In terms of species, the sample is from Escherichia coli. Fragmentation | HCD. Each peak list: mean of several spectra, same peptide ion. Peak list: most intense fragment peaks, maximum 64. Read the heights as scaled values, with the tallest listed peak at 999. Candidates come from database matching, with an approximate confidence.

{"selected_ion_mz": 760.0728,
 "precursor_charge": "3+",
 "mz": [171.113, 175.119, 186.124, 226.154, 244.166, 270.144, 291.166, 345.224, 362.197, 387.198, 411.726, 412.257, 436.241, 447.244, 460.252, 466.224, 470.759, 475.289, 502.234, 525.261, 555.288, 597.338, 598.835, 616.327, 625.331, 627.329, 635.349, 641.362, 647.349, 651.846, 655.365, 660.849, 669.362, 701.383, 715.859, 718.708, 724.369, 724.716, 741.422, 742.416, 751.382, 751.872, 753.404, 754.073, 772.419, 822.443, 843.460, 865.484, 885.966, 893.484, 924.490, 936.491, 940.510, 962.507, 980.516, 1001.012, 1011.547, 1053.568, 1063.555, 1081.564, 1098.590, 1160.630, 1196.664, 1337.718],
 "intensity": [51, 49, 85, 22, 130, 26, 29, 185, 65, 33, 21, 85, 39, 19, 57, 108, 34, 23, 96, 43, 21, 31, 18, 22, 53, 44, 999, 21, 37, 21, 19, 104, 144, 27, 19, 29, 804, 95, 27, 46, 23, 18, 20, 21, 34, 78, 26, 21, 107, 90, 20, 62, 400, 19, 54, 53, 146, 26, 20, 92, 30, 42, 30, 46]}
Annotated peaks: 226.154 is y2-18, 244.166 is y2, 270.144 is int. TPA, 362.197 is b7(2+), 387.198 is b3, 411.726 is b8(2+), 412.257 is y4, 447.244 is b9(2+), 470.759 is y10(2+), 555.288 is b5, 625.331 is b12-18(2+), 660.849 is b13-18(2+), 701.383 is y7, 754.073 is prec-18(3+), 772.419 is y8, 822.443 is b8, 843.460 is y9, 865.484 is a9, 893.484 is b9, 940.510 is y10, 962.507 is b10-18, 980.516 is b10, 1011.547 is y11, 1053.568 is a11, 1063.555 is b11-18, 1081.564 is b11
Proposed sequence: RTEPAAPVASTK[Carboxymethyl]APAATSTPAPK
How sure: 99%
Share of listed intensity explained: 32%; Backbone bonds with an ion: 14 of 22; From protein: Cell division protein DamX (damX, P11557); Protein's organism: Escherichia coli